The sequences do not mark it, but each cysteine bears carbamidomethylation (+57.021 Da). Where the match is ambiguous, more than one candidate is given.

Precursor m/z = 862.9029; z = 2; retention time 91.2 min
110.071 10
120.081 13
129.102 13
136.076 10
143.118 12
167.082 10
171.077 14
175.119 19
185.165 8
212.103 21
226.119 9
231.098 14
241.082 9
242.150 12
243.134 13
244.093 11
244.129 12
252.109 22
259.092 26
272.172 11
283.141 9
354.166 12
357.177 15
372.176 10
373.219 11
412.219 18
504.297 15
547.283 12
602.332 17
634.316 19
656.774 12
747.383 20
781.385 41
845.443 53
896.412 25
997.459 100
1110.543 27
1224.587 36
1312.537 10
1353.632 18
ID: EELENITDFSSSPTR
Confidence: high
PTMs: none
Molecular formula: C72H113N19O30
Mass error: +0.7 ppm
Matched intensity: 57%
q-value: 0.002
From protein: Target of Nesh-SH3 (ABI3BP, Q7Z7G0)
Organism: Homo sapiens
Observed mass: 1723.791 Da
Cleavage: one end was not made by the enzyme
Order not shown by the fragments: P13-T14
Fragment annotation:
* 175.119 = y1
* 373.219 = y3
* 547.283 = y5
* 634.316 = y6
* 781.385 = y7
* 896.412 = y8
* 997.459 = y9
* 1110.543 = y10
* 1224.587 = y11
* 1353.632 = y12
* 259.092 = b2
* 372.176 = b3
* 241.082 = b2-H2O
* 354.166 = b3-H2O
* 231.098 = a2
* 243.134 = internal-EL
* 244.093 = internal-EN
* 357.177 = internal-LEN
* 120.081 = imm F

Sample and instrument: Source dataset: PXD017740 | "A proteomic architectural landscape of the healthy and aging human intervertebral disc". Derived from Homo sapiens. Sample conditions: material: intervertebral disc; extract: 4M guanidine hydrochloride extract, tryptic peptides; fraction: high pH reversed-phase fraction 2. The protein sample was treated with trypsin for digestion. MS/MS on Orbitrap Fusion Lumos, fragmentation by HCD.